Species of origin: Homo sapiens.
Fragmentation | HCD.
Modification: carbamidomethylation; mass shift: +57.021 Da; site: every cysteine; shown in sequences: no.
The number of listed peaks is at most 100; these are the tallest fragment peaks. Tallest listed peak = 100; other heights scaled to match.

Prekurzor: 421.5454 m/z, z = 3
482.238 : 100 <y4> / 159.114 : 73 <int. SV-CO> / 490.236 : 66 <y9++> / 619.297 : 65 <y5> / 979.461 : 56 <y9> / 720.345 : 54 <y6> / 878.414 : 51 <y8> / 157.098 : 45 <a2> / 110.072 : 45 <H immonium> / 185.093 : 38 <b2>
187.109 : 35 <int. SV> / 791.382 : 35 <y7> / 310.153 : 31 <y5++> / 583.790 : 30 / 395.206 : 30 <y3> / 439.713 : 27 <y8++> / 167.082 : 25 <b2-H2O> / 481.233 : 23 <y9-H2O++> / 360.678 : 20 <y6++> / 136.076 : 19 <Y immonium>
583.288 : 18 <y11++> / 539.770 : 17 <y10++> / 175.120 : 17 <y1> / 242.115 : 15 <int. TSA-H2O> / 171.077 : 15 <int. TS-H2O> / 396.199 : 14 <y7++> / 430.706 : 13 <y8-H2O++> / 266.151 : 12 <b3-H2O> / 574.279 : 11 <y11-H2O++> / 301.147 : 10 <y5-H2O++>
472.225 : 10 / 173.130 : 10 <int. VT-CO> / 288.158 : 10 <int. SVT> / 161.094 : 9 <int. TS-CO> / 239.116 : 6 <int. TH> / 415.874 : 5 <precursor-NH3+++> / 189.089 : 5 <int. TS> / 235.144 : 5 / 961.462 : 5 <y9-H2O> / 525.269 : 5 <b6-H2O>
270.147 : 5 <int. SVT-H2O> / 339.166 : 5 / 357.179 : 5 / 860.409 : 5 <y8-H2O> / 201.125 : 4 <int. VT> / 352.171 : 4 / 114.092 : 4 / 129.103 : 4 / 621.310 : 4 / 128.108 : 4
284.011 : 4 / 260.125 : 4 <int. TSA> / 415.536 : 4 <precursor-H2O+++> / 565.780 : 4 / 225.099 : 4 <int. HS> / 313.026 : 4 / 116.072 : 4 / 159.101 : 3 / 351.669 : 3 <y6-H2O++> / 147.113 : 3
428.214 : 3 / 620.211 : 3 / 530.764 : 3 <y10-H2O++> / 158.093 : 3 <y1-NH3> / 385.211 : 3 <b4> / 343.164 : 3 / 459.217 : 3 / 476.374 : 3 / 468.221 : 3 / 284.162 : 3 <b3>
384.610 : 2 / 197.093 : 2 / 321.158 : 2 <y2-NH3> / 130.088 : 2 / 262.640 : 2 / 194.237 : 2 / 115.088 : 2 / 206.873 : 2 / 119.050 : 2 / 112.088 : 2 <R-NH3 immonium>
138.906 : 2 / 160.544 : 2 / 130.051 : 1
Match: PSVTSATHSGYR (99%)
Modifications: none | Chemical formula: C53H83N17O19 | Matched intensity: 89% | Species: Homo sapiens | Residues whose order the peaks leave open: G10-Y11